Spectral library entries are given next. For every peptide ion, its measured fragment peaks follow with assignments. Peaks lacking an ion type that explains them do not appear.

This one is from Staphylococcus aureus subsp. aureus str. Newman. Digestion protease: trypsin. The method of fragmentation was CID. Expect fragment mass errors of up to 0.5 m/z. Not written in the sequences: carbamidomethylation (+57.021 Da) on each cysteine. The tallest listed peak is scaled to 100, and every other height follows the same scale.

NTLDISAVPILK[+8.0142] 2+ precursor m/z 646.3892
268.25 (rel. 3) y2
311.13 (rel. 4) b3-H2O
329.24 (rel. 10) b3
426.25 (rel. 9) b4-H2O
444.21 (rel. 18) b4
478.36 (rel. 73) y4
529.40 (rel. 5) a5
539.20 (rel. 26) y10++ or b5-H2O
557.38 (rel. 24) b5
577.47 (rel. 28) y5
626.39 (rel. 8) b6-H2O
637.17 (rel. 59) parent-H2O++
715.39 (rel. 11) b7
735.54 (rel. 100) y7
786.44 (rel. 4) a8
796.49 (rel. 16) b8-H2O
797.47 (rel. 21) b8-NH3
814.44 (rel. 36) b8
848.62 (rel. 30) y8
963.69 (rel. 52) y9
1024.69 (rel. 2) b10
1076.72 (rel. 30) y10
1119.68 (rel. 3) b11-H2O
1137.71 (rel. 11) b11
Certainty: very high

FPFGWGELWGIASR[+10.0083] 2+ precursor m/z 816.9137
343.24 (rel. 10) y3
392.29 (rel. 6) b3
449.34 (rel. 6) b4
456.43 (rel. 6) y4
495.48 (rel. 3) y5-H2O
513.39 (rel. 33) y5
514.37 (rel. 3) y5 iso1
607.36 (rel. 19) a5
635.41 (rel. 16) b5
636.41 (rel. 6) b5 iso1
664.49 (rel. 3) a6
674.46 (rel. 4) b6-H2O
692.47 (rel. 3) b6
699.55 (rel. 40) y6
700.51 (rel. 10) y6 iso1
743.66 (rel. 67) y13++
812.61 (rel. 3) y7
906.61 (rel. 3) a8
934.63 (rel. 8) b8
941.60 (rel. 16) y8
942.65 (rel. 4) y8 iso1
998.71 (rel. 100) y9
999.69 (rel. 35) y9 iso1
1120.76 (rel. 7) b9
1121.74 (rel. 5) b9 iso1
1177.83 (rel. 3) b10
1184.78 (rel. 27) y10
1185.79 (rel. 10) y10 iso1
1241.76 (rel. 41) y11
1242.76 (rel. 24) y11 iso1
1290.71 (rel. 7) b11
1291.72 (rel. 7) b11 iso1
1388.86 (rel. 22) y12
1389.89 (rel. 16) y12 iso1
Certainty: very high

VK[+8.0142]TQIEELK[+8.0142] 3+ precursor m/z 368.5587
236.15 (rel. 3) b2
268.20 (rel. 11) y2
379.25 (rel. 4) y3-H2O
397.23 (rel. 8) y3
418.73 (rel. 5) b7++
434.78 (rel. 14) y7++
465.33 (rel. 9) b4
466.43 (rel. 2) b4 iso1
502.72 (rel. 100) y8++
526.32 (rel. 25) y4
527.32 (rel. 1) y4 iso1
639.42 (rel. 7) y5
Certainty: very high